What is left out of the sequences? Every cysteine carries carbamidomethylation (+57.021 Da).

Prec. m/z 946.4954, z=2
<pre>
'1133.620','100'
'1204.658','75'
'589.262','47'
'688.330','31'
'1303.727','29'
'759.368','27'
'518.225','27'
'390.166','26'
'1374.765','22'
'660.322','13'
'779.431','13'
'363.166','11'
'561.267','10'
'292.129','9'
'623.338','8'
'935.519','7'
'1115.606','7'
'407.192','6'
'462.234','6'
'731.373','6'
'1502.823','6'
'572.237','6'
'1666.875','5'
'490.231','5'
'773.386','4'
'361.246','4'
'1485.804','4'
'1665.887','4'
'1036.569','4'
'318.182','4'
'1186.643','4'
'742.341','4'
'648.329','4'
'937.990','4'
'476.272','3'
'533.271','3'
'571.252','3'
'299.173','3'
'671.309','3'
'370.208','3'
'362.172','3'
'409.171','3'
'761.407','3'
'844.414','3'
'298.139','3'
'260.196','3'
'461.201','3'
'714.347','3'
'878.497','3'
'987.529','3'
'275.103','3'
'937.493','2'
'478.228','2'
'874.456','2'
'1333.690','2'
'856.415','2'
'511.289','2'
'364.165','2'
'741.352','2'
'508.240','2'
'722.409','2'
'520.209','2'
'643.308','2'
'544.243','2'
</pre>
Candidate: PEYQAVAPTGVGVFDTLK
How sure: very strong, 99%
Lower-ranked matches: none
Mods: none
Molecular formula: C87H134N20O27
Calculated monoisotopic mass: 1890.9727 Da
Matched intensity: 87%
Protein: Mutual gliding-motility protein MglA (mglA, Q1DB04)
Residues: 164-181
Order not fixed by the main ion series: P1-E2, L17-K18
Matched peaks: 260.196 y2; 361.246 y3; 476.272 y4; 623.338 y5; 722.409 y6; 779.431 y7; 878.497 y8; 935.519 y9; 1036.569 y10; 1133.620 y11; 1204.658 y12; 1303.727 y13; 1374.765 y14; 1502.823 y15; 1665.887 y16; 390.166 b3; 518.225 b4; 589.262 b5; 688.330 b6; 759.368 b7; 856.415 b8; 1115.606 y11-H2O; 1186.643 y12-H2O; 1485.804 y15-NH3; 571.252 b5-H2O; 572.237 b5-NH3; 671.309 b6-NH3; 741.352 b7-H2O; 742.341 b7-NH3; 362.172 a3; 490.231 a4; 561.267 a5; 731.373 a7; 937.493 prec-H2O++; 937.990 prec-NH3++; 292.129 internal YQ; 299.173 internal QAV; 363.166 internal YQA; 370.208 internal QAVA; 462.234 internal YQAV; 511.289 internal PTGVGV

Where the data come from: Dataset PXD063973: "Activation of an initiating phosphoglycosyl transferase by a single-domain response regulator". The sample is from Myxococcus xanthus DK 1622. Sample conditions: strain: DK1622 background; material: cells. Proteolytic enzyme: trypsin. How were the spectra acquired? On Orbitrap Exploris 480, using HCD.